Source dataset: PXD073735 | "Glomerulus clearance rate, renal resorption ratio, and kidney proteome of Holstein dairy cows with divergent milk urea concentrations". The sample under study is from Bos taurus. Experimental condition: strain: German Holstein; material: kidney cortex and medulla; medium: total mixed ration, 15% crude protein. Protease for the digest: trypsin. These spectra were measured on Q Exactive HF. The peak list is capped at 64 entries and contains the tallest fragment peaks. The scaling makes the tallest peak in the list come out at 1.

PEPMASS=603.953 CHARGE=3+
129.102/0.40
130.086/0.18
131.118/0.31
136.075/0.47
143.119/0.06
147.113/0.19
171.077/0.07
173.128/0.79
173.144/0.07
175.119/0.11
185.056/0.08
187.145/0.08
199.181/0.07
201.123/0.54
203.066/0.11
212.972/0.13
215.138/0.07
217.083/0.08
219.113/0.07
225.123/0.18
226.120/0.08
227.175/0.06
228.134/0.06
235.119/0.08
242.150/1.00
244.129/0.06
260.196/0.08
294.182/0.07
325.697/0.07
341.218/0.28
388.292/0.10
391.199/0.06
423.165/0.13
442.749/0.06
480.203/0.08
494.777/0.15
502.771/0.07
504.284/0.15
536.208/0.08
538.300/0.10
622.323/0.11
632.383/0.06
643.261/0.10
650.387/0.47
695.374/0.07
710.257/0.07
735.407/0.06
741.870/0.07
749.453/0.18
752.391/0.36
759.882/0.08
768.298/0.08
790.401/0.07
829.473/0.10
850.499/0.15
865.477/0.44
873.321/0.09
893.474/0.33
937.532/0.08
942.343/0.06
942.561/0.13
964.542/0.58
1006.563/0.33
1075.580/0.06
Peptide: DDPHAC[+71.0371]YSTVFDKLK (confidence 0.99)
PTMs: propionamide on C6
Elemental formula: C80H120N20O26S
Theoretical neutral mass: 1808.8403 Da
Backbone bonds with an ion: 11 of 14
Taxon: Bos taurus
Neutral mass: 1808.837 Da
Order not shown by the fragments: H4-A5, F11-D12
What each peak is: y(1) at 147.11; y(2) at 260.20; y(3) at 388.29; y(5) at 650.39; y(5)++ at 325.70; y(6) at 749.45; y(7) at 850.50; y(8) at 937.53; y(12)++ at 741.87; y(13)++ at 790.40; b(5) at 536.21; b(6) at 710.26; b(7) at 873.32; y(1)-H2O at 129.10; y(1)-NH3 at 130.09; y(5)-H2O at 632.38; b(8)-H2O at 942.34; a(2) at 203.07; int FDK at 391.20; int PHAC[+71.0371] at 480.20; int FDKL at 504.28; int PHAC[+71.0371]Y at 643.26; imm Y at 136.08